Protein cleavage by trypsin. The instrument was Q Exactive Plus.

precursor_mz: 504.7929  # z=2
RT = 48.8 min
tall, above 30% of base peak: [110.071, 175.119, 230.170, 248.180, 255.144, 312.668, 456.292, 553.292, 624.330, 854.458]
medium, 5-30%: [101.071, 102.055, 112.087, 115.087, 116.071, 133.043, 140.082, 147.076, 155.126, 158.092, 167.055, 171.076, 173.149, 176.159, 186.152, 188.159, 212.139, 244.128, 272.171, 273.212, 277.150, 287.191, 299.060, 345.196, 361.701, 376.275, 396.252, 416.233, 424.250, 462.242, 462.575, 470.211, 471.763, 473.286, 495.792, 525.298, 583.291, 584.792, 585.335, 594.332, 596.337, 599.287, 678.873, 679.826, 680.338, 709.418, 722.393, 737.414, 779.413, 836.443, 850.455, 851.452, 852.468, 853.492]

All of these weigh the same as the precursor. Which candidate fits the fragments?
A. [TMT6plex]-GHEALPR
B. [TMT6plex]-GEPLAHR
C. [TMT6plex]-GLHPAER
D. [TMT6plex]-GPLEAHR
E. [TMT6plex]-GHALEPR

A, i.e. [TMT6plex]-GHEALPR. For the b and y ions, the match counts are 12 for A, 5 for B, 4 for C, 4 for D and 8 for E.

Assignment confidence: high
Marked peaks: 102.06: imm(E), 110.07: imm(H), 112.09: imm(R-17), 158.09: y1-17, 175.12: y1, 230.17: tag ion, 255.14: y2-17, 272.17: y2, 287.19: b1, 312.67: b4^2, 361.70: y6^2, 396.25: a2, 424.25: b2, 456.29: y4, 495.79: precursor-18^2, 525.30: a3, 553.29: b3, 585.34: y5, 596.34: a4, 624.33: b4, 709.42: a5, 722.39: y6, 737.41: b5